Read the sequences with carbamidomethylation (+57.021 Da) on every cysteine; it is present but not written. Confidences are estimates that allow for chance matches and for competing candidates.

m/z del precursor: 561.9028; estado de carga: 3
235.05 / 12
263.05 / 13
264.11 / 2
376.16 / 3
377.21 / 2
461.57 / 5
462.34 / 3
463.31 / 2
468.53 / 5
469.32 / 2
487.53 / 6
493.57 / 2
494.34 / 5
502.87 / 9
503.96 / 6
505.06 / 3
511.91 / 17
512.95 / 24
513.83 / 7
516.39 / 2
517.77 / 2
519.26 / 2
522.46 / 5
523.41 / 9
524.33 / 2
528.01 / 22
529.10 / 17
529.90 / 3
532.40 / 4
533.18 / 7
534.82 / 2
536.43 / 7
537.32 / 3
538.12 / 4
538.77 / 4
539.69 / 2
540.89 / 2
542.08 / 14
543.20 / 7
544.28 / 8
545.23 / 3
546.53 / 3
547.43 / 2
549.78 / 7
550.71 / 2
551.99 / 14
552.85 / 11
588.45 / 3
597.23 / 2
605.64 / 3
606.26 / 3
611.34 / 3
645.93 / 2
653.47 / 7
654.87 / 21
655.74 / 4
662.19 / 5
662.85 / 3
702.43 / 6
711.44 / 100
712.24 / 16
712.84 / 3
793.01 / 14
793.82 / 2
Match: VYISS(ph)PHS(ph)SPAHNK (prob. 40%); else VYISS(ph)PHSS(ph)PAHNK (prob. 25%); else VYIS(ph)S(ph)PHSSPAHNK (prob. 15%); else VYISSPHS(ph)S(ph)PAHNK (prob. 5%)
Same sequence; the site is what is uncertain.
Taxon: Mus musculus
Precursor neutral mass: 1682.687 Da
Peak assignments, taking the likeliest candidate: 235.05 a2 or y4(2+), 263.05 b2, 376.16 b3, 528.01 y9(2+), 653.47 y6, 654.87 y11(2+), 711.44 y12(2+), 793.01 y13(2+)

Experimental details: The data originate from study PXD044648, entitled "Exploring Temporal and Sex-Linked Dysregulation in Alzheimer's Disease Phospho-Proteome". Source organism: Mus musculus. Sample details: material: hippocampus; time: 9 months of age; extract: TiO2-enriched phosphopeptides. The digest was prepared with trypsin. Fragmentation by CID; spectra measured on LTQ Orbitrap Elite. Low-resolution MS/MS; allow 0.5 m/z on fragment masses.